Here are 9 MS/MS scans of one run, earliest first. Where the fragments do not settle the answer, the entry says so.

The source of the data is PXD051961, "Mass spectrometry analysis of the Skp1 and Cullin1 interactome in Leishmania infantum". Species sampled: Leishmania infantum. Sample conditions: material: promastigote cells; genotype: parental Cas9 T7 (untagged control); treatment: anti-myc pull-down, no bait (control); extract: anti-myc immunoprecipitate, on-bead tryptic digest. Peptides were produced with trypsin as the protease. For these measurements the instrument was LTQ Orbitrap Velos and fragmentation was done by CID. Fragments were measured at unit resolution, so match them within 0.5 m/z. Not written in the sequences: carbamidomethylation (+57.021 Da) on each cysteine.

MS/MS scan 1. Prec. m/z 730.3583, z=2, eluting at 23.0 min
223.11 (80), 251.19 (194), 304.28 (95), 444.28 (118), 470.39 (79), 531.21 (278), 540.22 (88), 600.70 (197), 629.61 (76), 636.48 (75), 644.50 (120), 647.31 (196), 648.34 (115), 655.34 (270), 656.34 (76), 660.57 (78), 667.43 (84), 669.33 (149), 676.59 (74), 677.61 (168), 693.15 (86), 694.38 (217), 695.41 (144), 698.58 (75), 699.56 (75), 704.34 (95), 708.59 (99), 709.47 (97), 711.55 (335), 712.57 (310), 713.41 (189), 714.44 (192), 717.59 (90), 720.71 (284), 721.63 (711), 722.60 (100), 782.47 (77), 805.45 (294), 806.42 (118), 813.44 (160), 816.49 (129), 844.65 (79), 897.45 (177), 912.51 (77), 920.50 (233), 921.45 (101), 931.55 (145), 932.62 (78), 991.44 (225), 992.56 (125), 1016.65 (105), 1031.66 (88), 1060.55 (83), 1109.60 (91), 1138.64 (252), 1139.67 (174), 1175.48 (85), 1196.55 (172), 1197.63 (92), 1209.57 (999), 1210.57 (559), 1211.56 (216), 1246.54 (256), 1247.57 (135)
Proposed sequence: HIAFADASPFGNGR
Match probability: 0.90
Interpreted peaks: a2 223.11, b2 251.19, b3-H2O 304.28, b5 540.22, y6 647.31, b6 655.34, b6 13C 656.34, parent-H2O 2+ 721.63, y8 805.45, y8 13C 806.42, b8 813.44, y9 920.50, y9 13C 921.45, y10 991.44, y10 13C 992.56, y11 1138.64, y11 13C 1139.67, y12 1209.57, y12 13C 1210.57

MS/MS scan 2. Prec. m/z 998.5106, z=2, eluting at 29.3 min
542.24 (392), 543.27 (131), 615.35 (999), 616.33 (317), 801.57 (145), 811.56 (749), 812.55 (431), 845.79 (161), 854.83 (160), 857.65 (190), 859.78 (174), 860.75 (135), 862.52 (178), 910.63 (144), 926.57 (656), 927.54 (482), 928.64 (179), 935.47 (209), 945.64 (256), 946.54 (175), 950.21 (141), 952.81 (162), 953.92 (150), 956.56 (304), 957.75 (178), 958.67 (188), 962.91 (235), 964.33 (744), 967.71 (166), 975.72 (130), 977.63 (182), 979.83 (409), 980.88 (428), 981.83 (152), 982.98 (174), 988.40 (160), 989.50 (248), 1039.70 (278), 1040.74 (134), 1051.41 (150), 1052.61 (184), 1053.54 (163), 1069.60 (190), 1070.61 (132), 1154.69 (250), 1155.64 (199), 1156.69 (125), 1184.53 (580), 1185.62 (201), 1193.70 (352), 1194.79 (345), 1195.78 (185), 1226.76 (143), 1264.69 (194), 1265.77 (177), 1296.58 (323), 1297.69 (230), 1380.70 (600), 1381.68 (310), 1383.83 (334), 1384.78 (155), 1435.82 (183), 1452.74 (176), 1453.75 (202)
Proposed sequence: IGQLDENADIDPVPEITR as its M+1 isotope
Match probability: 0.90
Interpreted peaks: y5 615.35, y5 13C 616.33, y7 811.56, y7 13C 812.55, y8 926.57, y8 13C 927.54, b9 956.56, b9 13C 957.75, y9 1039.70, y9 13C 1040.74, b10-NH3 1052.61, b10 1069.60, b10 13C 1070.61, y10 1154.69, y10 13C 1155.64, b11 1184.53, b11 13C 1185.62, b12-NH3 1264.69, b12-NH3 13C 1265.77, b13 1380.70, b13 13C 1381.68

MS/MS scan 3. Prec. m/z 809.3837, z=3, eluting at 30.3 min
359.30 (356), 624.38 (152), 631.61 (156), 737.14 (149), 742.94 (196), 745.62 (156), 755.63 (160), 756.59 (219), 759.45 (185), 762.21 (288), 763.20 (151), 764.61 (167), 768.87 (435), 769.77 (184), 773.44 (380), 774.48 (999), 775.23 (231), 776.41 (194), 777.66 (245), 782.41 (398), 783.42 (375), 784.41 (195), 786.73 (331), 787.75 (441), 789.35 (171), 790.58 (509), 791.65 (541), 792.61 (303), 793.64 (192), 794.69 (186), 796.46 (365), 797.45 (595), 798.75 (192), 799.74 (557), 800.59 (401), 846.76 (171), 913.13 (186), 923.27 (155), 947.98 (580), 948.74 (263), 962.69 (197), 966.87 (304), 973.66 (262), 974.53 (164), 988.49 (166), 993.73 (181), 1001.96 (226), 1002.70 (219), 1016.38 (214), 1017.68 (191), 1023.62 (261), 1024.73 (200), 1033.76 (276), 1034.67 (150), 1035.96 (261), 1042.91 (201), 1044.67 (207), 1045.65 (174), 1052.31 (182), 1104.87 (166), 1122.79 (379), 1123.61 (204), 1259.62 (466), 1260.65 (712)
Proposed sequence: none found

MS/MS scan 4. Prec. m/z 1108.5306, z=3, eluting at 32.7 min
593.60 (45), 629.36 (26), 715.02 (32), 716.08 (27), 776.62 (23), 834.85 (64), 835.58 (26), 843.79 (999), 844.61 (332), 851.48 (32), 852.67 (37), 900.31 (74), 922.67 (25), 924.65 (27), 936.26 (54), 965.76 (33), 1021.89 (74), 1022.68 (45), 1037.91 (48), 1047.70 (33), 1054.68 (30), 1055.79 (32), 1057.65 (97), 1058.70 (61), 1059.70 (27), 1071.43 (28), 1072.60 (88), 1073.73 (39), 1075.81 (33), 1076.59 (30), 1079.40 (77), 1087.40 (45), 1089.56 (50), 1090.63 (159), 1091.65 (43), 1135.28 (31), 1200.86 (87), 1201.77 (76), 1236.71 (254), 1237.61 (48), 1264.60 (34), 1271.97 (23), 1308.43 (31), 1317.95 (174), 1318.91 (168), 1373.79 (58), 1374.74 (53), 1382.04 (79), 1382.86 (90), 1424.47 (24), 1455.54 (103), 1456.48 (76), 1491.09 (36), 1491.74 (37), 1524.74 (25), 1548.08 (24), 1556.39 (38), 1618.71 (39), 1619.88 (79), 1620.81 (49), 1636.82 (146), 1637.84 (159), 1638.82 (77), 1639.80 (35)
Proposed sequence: VLEAFQYADEN[Deamidated]GDAIPCGWKPGQPTLDTTK as its M+1 isotope
Match probability: 0.75
Other contenders: VLEAFQYADENGDAIPCGWKPGQ[Deamidated]PTLDTTK as its M+1 isotope (0.15)
Interpreted peaks, taking the likeliest candidate: y15 2+ 843.79, b7 851.48, y10 1057.65, y10 13C 1058.70, y22 2+ 1200.86, y23 2+ 1236.71, b11-NH3 1264.60, y24 2+ 1317.95, y26 2+ 1455.54, b14 1524.74

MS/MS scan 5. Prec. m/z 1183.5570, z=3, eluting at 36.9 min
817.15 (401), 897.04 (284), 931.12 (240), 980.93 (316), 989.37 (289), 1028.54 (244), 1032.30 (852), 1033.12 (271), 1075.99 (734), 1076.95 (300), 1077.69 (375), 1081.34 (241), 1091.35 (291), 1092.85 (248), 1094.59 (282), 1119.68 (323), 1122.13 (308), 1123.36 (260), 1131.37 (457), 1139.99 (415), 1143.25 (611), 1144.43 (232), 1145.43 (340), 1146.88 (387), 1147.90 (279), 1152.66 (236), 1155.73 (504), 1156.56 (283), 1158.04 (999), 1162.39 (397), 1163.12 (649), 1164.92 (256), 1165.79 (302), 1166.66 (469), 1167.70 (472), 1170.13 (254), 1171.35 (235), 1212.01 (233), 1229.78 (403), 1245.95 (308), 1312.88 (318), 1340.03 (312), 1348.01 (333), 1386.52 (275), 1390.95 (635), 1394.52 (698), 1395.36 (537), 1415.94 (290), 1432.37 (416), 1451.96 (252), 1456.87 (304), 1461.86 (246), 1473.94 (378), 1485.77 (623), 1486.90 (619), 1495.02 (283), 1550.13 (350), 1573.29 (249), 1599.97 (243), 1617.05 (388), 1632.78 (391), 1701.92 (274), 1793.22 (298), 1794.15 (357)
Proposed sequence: ASFNNNIGSGEPVEEELQFPGSTYNVYDTGLAK as its M+1 isotope
Match probability: 0.45
Other contenders: ASFNNNIGSGEPVEEELQ[Deamidated]FPGSTYNVYDTGLAK (0.05); other (0.50)
A deamidated peptide is hard to tell from a heavier isotope of the unmodified one.
Interpreted peaks, taking the likeliest candidate: b19 2+ 1032.30, b11 1091.35, y20 2+ 1131.37, b22 2+ 1152.66, b26 2+ 1390.95, y26 2+ 1394.52, y14 1485.77, y14 13C 1486.90, y15 1632.78

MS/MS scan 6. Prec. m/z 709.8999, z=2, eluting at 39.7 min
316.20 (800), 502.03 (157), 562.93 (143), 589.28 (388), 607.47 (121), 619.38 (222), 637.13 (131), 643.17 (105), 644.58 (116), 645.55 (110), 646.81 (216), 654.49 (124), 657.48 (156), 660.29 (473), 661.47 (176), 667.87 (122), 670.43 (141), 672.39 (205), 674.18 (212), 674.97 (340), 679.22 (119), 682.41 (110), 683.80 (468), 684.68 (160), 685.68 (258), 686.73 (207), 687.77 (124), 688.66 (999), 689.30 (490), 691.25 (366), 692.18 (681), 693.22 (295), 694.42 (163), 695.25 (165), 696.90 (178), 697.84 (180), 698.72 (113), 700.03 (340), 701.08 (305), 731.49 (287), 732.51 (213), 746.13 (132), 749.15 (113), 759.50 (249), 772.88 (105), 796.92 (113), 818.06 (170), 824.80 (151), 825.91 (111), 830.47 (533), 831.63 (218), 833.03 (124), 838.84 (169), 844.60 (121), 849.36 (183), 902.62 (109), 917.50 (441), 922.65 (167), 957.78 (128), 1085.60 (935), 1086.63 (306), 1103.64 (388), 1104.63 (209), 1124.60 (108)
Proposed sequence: FAVVSALAASSVPSL
Match probability: 0.90
Interpreted peaks: y3 316.20, y6 589.28, y7 660.29, y7 13C 661.47, b7-H2O 670.43, y8 731.49, b8 759.50, b9 830.47, b9 13C 831.63, y9 844.60, b10 917.50, b12-H2O 1085.60, b12-H2O 13C 1086.63, b12 1103.64, b12 13C 1104.63

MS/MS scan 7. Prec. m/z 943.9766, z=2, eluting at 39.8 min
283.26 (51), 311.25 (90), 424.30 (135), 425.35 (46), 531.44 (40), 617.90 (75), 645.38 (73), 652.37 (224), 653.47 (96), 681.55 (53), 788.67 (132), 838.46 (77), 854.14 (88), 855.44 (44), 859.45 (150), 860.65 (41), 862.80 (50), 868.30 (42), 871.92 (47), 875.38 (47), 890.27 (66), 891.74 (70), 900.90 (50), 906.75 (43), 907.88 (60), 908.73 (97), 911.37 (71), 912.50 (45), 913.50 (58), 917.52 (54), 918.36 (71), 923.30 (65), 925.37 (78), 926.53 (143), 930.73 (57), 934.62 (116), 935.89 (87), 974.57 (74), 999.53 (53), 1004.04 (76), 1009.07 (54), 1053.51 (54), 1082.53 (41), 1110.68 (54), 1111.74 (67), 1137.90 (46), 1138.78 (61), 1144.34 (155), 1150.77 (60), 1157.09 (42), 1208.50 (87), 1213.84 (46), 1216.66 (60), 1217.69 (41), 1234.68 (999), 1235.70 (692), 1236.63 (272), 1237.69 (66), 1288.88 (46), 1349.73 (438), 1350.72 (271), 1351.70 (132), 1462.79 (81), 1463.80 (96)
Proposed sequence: YFLLDPYDTLNENLR as its M+1 isotope
Match probability: 0.99
Interpreted peaks: a2 283.26, b2 311.25, b3 424.30, b3 13C 425.35, y4 531.44, y10 2+ 617.90, y5 645.38, b5 652.37, b5 13C 653.47, y13 2+ 788.67, y7 859.45, y7 13C 860.65, b7 912.50, parent-H2O 2+ 934.62, y8 974.57, a8 999.53, b9-H2O 1110.68, y10-H2O 1216.66, y10 1234.68, y10 13C 1235.70, y11 1349.73, y11 13C 1350.72, y12 1462.79

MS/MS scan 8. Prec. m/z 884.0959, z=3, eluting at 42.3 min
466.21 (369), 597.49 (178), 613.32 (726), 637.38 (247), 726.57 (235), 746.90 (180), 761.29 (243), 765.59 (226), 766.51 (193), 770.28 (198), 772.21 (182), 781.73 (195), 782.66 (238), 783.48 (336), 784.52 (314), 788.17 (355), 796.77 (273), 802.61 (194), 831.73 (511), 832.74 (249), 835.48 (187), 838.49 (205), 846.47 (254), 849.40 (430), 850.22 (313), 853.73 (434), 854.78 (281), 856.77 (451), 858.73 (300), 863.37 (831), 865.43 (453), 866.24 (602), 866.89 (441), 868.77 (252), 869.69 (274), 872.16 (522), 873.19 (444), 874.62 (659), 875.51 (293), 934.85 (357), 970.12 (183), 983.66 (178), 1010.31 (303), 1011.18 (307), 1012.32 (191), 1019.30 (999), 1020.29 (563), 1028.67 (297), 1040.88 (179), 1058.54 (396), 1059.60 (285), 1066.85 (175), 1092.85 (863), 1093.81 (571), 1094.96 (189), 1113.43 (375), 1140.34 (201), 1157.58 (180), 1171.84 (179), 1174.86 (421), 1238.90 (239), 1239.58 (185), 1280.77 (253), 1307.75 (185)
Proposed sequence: LASHVAGDNWAALWVDCGLFYQR as its M+1 isotope
Match probability: 0.80
Other contenders: LASHVAGDN[Deamidated]WAALWVDCGLFYQR (0.10)
A deamidated peptide is hard to tell from a heavier isotope of the unmodified one.
Interpreted peaks, taking the likeliest candidate: y3 466.21, b12 2+ 597.49, y4 613.32, b14 2+ 746.90, y6 783.48, b9 865.43, b19 2+ 1019.30, y8 1058.54, y8 13C 1059.60, b20 2+ 1092.85, y9 1157.58

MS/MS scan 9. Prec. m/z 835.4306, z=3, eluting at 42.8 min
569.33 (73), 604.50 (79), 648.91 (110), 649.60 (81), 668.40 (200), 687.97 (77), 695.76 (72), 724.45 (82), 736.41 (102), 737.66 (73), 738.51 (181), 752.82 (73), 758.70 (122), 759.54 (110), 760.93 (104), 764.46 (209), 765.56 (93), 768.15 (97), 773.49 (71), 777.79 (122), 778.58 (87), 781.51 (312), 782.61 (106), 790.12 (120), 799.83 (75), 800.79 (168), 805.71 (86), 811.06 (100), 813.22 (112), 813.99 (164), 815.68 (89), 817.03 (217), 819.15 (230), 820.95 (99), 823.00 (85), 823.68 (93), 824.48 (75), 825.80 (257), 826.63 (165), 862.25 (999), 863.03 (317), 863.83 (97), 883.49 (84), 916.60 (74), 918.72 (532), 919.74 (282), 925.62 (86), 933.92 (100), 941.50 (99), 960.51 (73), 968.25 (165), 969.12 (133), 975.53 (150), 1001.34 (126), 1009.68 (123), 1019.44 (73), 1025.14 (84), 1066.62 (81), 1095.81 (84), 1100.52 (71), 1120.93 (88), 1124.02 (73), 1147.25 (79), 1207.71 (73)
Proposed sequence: LNDIIVLPELSPVTNFAEACCK as its M+1 isotope
Match probability: 0.90
Interpreted peaks: b5 569.33, b11 2+ 604.50, y11 2+ 648.91, b6 668.40, y6 738.51, b7-NH3 764.46, b7-NH3 13C 765.56, b7 781.51, b7 13C 782.61, y15 2+ 862.25, b16 2+ 883.49, y16 2+ 918.72, y17 2+ 968.25, y9 1100.52, b11 1207.71